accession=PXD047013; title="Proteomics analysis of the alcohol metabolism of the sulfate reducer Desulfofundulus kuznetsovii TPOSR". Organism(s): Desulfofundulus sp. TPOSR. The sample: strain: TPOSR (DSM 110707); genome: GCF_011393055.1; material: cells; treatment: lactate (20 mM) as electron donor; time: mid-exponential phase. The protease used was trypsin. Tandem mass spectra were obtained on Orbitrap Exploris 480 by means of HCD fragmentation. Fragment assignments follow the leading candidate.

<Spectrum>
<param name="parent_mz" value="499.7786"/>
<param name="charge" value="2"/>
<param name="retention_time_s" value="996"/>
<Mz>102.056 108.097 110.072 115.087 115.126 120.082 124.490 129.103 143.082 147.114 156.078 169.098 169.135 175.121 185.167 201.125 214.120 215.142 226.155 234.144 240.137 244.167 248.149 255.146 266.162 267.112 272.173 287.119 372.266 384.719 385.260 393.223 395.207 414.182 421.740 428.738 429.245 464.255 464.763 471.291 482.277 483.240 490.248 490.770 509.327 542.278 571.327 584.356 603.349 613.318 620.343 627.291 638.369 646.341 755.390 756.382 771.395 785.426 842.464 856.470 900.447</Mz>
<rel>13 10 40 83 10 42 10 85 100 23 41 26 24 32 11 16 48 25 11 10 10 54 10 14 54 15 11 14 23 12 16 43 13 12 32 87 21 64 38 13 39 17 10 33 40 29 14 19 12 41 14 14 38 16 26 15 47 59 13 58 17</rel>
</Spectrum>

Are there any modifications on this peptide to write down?
The answer is no.

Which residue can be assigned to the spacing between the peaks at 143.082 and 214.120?
Subtraction gives 71.038, which matches the residue mass of alanine (A) (71.037).

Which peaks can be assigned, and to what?
102.056: imm E
110.072: imm H
115.087: a2
120.082: imm F
129.103: y1-H2O
143.082: b2
147.114: y1
214.120: b3
226.155: y2-H2O
244.167: y2
266.162: int(HK)
267.112: int(EH)
372.266: y3
393.223: y6^2
395.207: int(EHK)
414.182: int(FEH)
428.738: y7^2
464.255: y8^2
490.770: precursor-H2O^2
509.327: y4
542.278: int(FEHK)
620.343: y5-H2O
627.291: b6
638.369: y5
755.390: b7
785.426: y6
856.470: y7

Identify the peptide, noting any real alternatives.
AAAFEHKPK
Posterior probability: 0.99

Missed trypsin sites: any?
It has none.

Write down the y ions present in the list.
y1, y2, y3, y4, y5, y6, y7 and y8.

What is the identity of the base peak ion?
m/z 143.082 = b2; the first 2 residues (AA), charge 1+.

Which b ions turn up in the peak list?
b2, b3, b6 and b7.